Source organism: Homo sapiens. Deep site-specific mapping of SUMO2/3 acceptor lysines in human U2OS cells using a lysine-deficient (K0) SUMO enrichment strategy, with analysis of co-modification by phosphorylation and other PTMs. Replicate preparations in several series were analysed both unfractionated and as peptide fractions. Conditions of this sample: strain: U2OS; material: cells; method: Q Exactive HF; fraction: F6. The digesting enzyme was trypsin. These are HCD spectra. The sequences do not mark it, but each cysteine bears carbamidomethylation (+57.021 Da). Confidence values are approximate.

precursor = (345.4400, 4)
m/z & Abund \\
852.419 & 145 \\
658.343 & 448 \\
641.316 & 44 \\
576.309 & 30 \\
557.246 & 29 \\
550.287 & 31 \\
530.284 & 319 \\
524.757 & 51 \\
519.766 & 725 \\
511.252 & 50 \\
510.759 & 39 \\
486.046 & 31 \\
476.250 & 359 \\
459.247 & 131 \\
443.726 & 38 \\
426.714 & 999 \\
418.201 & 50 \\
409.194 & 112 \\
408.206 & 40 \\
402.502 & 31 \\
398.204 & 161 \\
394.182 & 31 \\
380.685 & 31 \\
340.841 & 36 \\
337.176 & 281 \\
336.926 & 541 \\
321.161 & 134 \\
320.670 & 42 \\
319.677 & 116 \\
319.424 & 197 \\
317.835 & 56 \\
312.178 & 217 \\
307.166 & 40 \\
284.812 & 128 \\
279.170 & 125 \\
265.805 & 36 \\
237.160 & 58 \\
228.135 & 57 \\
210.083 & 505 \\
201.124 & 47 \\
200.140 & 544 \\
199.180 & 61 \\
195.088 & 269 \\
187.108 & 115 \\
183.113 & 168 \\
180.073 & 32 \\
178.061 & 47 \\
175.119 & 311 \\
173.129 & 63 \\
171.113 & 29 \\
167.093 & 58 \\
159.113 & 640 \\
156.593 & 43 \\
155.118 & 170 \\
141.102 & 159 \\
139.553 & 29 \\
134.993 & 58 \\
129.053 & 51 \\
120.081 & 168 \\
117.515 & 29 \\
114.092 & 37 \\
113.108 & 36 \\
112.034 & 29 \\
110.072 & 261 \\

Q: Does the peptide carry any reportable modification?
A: None to report.

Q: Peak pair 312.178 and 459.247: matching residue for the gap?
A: The gap comes to 147.069. The residue that fits is phenylalanine (F), residue mass 147.068.

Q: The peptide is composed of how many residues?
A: 12 residues long.

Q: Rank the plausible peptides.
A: NLLSVGHQAFHR (high)

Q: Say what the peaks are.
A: 110.07 immonium H | 120.08 immonium F | 156.59 y2++ | 159.11 int. SV-CO | 167.09 int. GH-CO | 173.13 int. LS-CO | 175.12 y1+ | 183.11 int. LS-H2O | 187.11 int. SV | 195.09 int. GH | 200.14 a2+ | 201.12 int. LS | 228.14 b2+ | 265.81 y6+++ | 284.81 y7+++ | 312.18 y2+ | 317.84 y8+++ | 321.16 y5-NH3++ | 394.18 int. GHQA | 398.20 y6++ | 418.20 y7-NH3++ | 426.71 y7++ | 459.25 y3+ | 476.25 y8++ | 510.76 y9-H2O++ | 511.25 y9-NH3++ | 519.77 y9++ | 530.28 y4+ | 576.31 y10++ | 641.32 y5-NH3+ | 658.34 y5+ | 852.42 y7+

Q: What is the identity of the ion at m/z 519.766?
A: m/z 519.766 = y9++; the last 9 residues (SVGHQAFHR), charge 2+.

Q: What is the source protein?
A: Zinc finger protein 224 (ZNF224, Q9NZL3), residues 43 to 54.

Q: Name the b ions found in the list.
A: b2.